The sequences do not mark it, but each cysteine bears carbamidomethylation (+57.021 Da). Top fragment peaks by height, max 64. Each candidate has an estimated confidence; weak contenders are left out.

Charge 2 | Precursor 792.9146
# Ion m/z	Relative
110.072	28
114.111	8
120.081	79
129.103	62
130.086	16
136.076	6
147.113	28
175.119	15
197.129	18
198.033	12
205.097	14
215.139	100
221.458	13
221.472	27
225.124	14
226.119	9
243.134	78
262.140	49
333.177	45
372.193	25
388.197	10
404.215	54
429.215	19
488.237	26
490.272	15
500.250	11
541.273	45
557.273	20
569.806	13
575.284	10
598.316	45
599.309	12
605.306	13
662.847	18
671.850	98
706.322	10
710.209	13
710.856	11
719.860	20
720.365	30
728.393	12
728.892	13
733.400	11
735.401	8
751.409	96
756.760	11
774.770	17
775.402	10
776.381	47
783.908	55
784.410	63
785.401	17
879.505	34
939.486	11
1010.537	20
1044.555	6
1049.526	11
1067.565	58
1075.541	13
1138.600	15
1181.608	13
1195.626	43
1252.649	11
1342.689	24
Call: ELFGAGMKPIHAADK
Certainty: 0.99
Precursor mass error: +1.0 ppm
Organism: Homo sapiens
Measured neutral mass: 1583.815 Da
Order not fixed by the main ion series: P9-I10
Assignments: {"Imm-H": 110.072, "Imm-F": 120.081, "y1-18": 129.103, "y1-17": 130.086, "y1": 147.113, "int. FG": 205.097, "a2": 215.139, "b2-18": 225.124, "b2": 243.134, "y2": 262.140, "y3": 333.177, "b3-18": 372.193, "y4": 404.215, "b4-18": 429.215, "b5-18": 500.250, "y5": 541.273, "b6-18": 557.273, "y11^2": 569.806, "b6": 575.284, "y12^2": 598.316, "int. PIHAAD": 605.306, "y13-18^2": 662.847, "y13^2": 671.850, "b7": 706.322, "b14-18^2": 710.856, "b14^2": 719.860, "b14^2 isotope": 720.365, "y14^2": 728.393, "y14^2 isotope": 728.892, "y7-18": 733.400, "y7": 751.409, "prec-18^2": 783.908, "prec-18^2 isotope": 784.410, "y8": 879.505, "y9": 1010.537, "b10": 1044.555, "y10": 1067.565, "y11": 1138.600, "b11": 1181.608, "y12": 1195.626, "b12": 1252.649, "y13": 1342.689}

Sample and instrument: Sample organism: Homo sapiens. The sample: material: kidney tissue; method: LC-MS/MS, Q Exactive HF. The proteins were cleaved with trypsin. Tandem mass spectra were obtained by HCD.